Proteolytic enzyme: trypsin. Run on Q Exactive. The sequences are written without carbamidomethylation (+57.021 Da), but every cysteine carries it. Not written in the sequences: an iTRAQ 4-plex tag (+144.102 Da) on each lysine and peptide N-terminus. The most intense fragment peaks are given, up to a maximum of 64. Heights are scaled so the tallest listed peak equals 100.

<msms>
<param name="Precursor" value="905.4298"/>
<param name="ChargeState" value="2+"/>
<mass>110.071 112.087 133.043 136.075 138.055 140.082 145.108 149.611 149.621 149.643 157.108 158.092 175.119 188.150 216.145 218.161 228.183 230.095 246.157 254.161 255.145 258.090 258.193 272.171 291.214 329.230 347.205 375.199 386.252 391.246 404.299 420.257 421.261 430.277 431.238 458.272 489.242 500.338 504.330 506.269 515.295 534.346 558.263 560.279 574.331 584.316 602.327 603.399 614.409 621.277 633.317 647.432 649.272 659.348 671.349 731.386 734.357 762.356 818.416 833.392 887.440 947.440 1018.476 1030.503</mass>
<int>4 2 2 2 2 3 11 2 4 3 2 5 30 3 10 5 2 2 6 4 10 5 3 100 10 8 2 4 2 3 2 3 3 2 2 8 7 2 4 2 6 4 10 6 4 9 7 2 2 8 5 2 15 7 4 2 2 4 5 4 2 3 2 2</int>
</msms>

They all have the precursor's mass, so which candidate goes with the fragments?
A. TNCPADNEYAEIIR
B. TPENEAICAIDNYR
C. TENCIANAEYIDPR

Option C.

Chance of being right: 99%
Peak identities:
272.17,y2
175.12,y1
649.27,b4
145.11,tag ion
255.15,y2-NH3
621.28,a4
489.24,b3
246.16,b1
158.09,y1-NH3
218.16,a1
833.39,b6
375.20,b2
762.36,b5
254.16,y2-H2O
947.44,b7
1030.50,y9-H2O
347.21,a2
133.04,Imm-C(cam)
1018.48,b8
112.09,Imm-R-NH3
136.08,Imm-Y
157.11,y1-H2O
734.36,a5